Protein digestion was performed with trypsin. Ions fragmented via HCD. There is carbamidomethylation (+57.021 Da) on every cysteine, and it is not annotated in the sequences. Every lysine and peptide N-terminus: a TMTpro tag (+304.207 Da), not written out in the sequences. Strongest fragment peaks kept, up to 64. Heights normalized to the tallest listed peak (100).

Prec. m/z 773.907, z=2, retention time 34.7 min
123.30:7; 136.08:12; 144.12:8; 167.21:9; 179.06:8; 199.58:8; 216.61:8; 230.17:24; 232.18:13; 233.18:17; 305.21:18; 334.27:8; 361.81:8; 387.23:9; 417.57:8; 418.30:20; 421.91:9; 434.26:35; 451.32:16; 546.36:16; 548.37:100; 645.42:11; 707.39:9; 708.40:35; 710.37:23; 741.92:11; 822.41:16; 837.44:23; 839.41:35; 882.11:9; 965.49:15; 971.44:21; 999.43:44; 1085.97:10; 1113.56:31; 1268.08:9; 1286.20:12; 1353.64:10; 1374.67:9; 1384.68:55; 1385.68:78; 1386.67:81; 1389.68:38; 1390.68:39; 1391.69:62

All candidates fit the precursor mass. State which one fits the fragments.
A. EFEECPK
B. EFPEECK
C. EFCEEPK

Option A: EFEECPK. Matched ions (b and y): 8 for A, 3 for B and 5 for C.

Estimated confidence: high, 98%
Interpreted peaks: tag ion = 305.21, b1 = 434.26, y1 = 451.32, y2 = 548.37, y3 = 708.40, b3 = 710.37, y4 = 837.44, b4 = 839.41, y6 = 1113.56